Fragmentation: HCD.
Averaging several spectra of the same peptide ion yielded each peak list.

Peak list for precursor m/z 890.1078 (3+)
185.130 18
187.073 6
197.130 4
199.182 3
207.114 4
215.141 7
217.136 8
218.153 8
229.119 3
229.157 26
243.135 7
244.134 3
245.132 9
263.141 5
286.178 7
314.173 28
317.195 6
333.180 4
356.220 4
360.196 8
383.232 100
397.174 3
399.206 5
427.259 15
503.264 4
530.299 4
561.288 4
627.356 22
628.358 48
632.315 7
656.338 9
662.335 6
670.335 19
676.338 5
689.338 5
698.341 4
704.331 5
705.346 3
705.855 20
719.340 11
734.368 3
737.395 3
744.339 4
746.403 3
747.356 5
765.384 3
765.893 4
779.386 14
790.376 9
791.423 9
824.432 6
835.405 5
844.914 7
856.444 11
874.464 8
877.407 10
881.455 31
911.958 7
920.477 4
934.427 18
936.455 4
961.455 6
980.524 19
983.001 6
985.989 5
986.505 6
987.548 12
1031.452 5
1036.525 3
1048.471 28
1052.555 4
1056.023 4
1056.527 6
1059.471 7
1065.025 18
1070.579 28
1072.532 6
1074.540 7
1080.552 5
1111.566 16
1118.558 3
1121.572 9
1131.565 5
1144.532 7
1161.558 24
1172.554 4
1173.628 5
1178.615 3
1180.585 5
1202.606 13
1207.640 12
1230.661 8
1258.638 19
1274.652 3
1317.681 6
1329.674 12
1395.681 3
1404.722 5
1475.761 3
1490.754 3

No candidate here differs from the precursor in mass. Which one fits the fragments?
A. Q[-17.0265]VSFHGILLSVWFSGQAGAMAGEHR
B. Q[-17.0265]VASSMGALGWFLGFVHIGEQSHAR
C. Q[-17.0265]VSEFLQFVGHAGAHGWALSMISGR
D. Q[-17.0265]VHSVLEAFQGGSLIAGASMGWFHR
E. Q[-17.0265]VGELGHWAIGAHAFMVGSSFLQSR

The answer is E, Q[-17.0265]VGELGHWAIGAHAFMVGSSFLQSR. b and y ions matched: 0 for A, 0 for B, 2 for C, 2 for D and 17 for E.

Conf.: 99%
Fragment ions:
- y6, 737.395
- y7, 824.432
- y8, 881.455
- y9, 980.524
- y10, 1111.566
- y11, 1258.638
- y12, 1329.674
- y18 2+, 983.001
- b4, 397.174
- b9, 961.455
- b10, 1074.540
- b11, 1131.565
- b12, 1202.606
- b13 2+, 670.335
- b14 2+, 705.855
- b15 2+, 779.386
- b16 2+, 844.914
- y6-H2O 2+, 360.196
- y12-H2O 2+, 656.338
- b10-H2O, 1056.527
- internal VGS, 244.134